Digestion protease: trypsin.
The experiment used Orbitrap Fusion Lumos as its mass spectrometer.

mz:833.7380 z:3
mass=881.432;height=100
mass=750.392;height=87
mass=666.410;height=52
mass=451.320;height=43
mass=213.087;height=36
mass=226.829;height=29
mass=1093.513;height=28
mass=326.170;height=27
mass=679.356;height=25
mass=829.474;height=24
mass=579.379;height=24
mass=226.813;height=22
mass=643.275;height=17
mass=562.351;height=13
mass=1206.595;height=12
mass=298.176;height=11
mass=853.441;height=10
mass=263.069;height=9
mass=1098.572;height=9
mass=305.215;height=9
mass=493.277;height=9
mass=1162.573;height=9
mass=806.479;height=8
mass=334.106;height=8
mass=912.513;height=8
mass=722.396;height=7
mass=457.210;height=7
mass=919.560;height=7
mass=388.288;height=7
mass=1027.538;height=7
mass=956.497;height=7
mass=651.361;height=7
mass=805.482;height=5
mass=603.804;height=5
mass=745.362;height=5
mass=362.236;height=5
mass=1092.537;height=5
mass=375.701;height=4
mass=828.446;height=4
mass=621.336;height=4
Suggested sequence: [+304.2071]-GMWAMPDLMADM[+15.9949]YSQK[+304.2071]
Probability: 90%
Alternatives: [+304.2071]-GMWAMPDLM[+15.9949]ADMYSQK[+304.2071], probability 5%
The peaks do not settle the modification site.
Mods: a TMTpro tag on the N-terminus, oxidation on M12 and a TMTpro tag on K16
Chemical formula: C97[13C]14H173N21[15N]4O31S4
Mass error: -1.7 ppm
Measured neutral mass: 2498.192 Da
Explained peaks for the leading candidate:
y(1): 451.320
y(2): 579.379
y(3): 666.410
y(4): 829.474
y(7): 1162.573
b(1): 362.236
b(2): 493.277
b(3): 679.356
b(4): 750.392
b(5): 881.432
b(7): 1093.513
b(8): 1206.595
y(2)-NH3: 562.351
y(5)-CH4SO: 912.513
y(6)-CH4SO: 1027.538
y(7)-CH4SO: 1098.572
a(3): 651.361
a(4): 722.396
a(5): 853.441
PD internal: 213.087
DM[+15.9949] internal: 263.069
PDL internal: 326.170
ADM[+15.9949] internal: 334.106
MPDL internal: 457.210
PDLMAD internal: 643.275
whole tag: 305.215